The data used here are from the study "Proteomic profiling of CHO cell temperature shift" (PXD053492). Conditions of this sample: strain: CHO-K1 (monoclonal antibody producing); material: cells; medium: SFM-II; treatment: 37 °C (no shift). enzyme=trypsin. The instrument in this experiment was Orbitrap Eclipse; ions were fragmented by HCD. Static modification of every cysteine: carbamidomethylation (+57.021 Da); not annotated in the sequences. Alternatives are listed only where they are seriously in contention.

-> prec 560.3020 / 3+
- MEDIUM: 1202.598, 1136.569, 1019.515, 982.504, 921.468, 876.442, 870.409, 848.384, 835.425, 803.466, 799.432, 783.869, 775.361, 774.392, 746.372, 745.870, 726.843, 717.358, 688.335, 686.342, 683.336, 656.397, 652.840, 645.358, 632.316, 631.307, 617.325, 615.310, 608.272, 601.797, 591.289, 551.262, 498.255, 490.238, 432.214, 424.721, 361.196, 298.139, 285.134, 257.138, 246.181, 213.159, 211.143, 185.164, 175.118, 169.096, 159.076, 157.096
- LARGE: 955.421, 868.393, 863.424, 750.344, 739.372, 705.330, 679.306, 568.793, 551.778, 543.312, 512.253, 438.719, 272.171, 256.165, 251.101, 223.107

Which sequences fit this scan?
RPLQEDHFLPAEVK
Estimated probability: 0.99

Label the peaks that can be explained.
mz,ion
175.118,b3-H2O++
246.181,y2
298.139,internal-PAE
438.719,b7++
512.253,b8++
543.312,y5
568.793,b9++
617.325,b10++
652.840,b11++
656.397,y6
717.358,b12++
739.372,b6
803.466,y7
Likely co-fragmented peptide: YSYNTEWR, 2+, precursor 559.75. Ions: b2 251.101, y2 361.196, y3 490.238, y4 591.289, y5 705.330, y6 868.393, y7 955.421